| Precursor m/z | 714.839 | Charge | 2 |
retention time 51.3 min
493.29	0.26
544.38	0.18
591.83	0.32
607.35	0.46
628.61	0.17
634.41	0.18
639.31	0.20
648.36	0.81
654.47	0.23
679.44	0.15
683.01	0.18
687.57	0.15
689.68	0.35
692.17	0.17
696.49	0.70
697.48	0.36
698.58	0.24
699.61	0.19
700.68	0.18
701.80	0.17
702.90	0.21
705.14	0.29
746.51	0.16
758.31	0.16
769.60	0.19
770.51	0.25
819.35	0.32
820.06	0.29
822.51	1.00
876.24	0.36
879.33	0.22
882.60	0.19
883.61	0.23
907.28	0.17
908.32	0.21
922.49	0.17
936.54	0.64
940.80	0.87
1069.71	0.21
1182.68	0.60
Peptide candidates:
1) SYLENPAFM[Oxidation]LLD: 0.99
Formula: C65H97N13O21S
Protein match: Lipoamide acyltransferase component of branched-chain alpha-keto acid dehydrogenase complex, mitochondrial (DBT, P11182)
Protein positions: 469-480
Taxon: Homo sapiens
Termini: one end was not made by the enzyme
Residues whose order the peaks leave open: S1-E4, P6-A7, M9-L10, L11-D12
Assignments: b4 493.29 | b5 607.35 | y5 654.47 | y7 822.51 | b8 922.49 | y8 936.54 | b10 1182.68

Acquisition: The sample originates from Homo sapiens. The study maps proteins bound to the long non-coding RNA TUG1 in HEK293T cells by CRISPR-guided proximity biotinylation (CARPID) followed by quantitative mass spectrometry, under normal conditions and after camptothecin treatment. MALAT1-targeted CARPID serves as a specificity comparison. Sample conditions: strain: HEK293T; material: cells; treatment: bait: MALAT1-targeting guide RNA; method: CARPID proximity labelling, LC-MS/MS. Protease for the digest: trypsin. MS2 resolution: low (0.5 m/z tolerance).